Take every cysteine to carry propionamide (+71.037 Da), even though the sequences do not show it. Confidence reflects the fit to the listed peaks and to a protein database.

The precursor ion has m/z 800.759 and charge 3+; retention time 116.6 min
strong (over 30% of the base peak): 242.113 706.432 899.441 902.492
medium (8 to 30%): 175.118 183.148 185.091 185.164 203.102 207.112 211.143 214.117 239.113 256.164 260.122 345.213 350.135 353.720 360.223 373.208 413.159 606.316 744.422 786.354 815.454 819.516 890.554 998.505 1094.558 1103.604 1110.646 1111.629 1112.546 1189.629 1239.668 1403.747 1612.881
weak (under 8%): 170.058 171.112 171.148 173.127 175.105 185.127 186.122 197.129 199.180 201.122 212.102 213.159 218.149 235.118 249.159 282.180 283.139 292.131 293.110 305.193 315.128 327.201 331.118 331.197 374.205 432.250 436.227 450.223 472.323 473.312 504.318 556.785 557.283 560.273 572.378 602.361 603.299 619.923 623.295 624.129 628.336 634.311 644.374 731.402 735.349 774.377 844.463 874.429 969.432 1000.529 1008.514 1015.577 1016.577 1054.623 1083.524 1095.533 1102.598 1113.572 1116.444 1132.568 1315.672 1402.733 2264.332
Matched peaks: y2 (218.149), y4 (360.223), y5 (473.312), y6 (572.378), y8 (744.422), y9 (815.454), y10 (902.492), y11 (1015.577), y12 (1102.598), y13 (1189.629), y15 (1402.733), b2 (239.113), b3 (413.159), b5 (623.295), b6 (786.354), b7 (899.441), b7++ (450.223), b8 (998.505), b9 (1112.546), b9++ (556.785), b10++ (606.316), y2-NH3 (201.122), b9-H2O (1094.558), b9-NH3 (1095.533), internal AAA (214.117), internal IAA (256.164), internal LVN (327.201), internal PIY (374.205), y11 M+1 (1016.577), y15 M+1 (1403.747)
Possible identities:
* THCPIYLVNVSSISAGDVIAAAK, 99%
Mods: only the fixed ones | Formula: C106H174N28O33S | Backbone bonds with an ion: 17 of 22 | Species: Homo sapiens | Neutral mass: 2399.255 Da

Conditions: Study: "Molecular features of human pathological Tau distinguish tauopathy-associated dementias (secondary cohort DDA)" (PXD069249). Species: Homo sapiens. Brain homogenised, sarkosyl-insoluble fraction isolated, FASP digestion with trypsin, C18 desalting; nanoLC (120 min gradient, C18) on Q Exactive, label-free DDA with HCD. For digestion, trypsin was used. Instrument: Q Exactive HF; fragmentation: HCD.